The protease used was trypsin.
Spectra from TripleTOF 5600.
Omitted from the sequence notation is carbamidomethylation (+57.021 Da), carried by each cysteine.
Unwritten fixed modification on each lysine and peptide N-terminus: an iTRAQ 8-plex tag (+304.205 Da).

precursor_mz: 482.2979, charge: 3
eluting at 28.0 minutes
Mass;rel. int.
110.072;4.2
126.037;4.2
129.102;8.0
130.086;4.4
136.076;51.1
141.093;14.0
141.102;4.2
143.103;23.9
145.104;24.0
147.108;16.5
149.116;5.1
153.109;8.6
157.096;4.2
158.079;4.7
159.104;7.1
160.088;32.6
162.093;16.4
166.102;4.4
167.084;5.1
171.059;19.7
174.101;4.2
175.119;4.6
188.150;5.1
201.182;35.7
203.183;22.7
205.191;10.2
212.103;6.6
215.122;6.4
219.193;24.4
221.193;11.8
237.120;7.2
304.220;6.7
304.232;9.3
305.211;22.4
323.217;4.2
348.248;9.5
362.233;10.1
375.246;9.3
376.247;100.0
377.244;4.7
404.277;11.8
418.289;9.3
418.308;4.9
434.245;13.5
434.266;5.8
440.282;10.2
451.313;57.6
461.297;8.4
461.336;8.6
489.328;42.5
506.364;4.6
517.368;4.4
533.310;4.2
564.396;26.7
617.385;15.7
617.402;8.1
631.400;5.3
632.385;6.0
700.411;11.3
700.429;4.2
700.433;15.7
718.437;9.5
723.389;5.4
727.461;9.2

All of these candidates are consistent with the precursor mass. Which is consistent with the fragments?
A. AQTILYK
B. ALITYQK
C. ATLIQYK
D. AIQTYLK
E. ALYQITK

AIQTYLK, listed as D.

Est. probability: 99%
Assigned peaks:
451.31: y1
564.40: y2
727.46: y3
376.25: b1
489.33: b2
617.39: b3
718.44: b4
700.43: b4-18
348.25: a1
461.34: a2
136.08: immonium Y
305.21: intact tag